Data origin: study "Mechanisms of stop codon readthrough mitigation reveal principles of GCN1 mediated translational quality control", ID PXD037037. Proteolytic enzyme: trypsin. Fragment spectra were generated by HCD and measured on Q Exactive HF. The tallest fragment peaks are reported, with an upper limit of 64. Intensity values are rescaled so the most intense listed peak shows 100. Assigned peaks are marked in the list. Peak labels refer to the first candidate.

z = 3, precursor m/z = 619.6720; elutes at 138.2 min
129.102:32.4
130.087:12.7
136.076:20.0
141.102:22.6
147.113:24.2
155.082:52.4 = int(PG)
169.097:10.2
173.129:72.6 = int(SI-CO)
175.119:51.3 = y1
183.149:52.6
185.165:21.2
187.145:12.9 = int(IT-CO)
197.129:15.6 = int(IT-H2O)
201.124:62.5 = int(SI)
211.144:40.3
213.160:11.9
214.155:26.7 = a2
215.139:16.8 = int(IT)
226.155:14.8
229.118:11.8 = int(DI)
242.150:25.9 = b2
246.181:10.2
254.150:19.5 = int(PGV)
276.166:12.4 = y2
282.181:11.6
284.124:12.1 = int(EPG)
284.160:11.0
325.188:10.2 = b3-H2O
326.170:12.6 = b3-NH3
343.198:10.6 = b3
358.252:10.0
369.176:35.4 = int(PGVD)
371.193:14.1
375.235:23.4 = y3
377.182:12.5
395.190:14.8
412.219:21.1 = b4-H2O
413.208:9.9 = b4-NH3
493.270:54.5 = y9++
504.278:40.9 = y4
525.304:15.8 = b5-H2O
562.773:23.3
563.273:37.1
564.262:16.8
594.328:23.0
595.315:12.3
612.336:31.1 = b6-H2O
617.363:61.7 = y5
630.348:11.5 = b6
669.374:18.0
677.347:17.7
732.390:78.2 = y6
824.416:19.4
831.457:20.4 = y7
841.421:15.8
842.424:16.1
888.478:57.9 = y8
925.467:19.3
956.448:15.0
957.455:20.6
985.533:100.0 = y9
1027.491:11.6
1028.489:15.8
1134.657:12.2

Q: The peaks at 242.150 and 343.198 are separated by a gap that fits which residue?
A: That is a gap of 101.048, so it matches threonine (T) (residue mass 101.048).

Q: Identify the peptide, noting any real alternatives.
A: QITSISIEPGVDIEVTR
Chance of being right: 99%
Alternatives: none close

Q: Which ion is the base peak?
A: The signal at m/z 985.533 corresponds to y9, namely the last 9 residues (PGVDIEVTR), charge 1+.

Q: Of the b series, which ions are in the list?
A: b2, b3 and b6.

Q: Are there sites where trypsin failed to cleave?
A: None were missed.

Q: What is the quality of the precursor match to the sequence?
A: That is an error of +2.7 ppm, since the calculated m/z is 619.6703.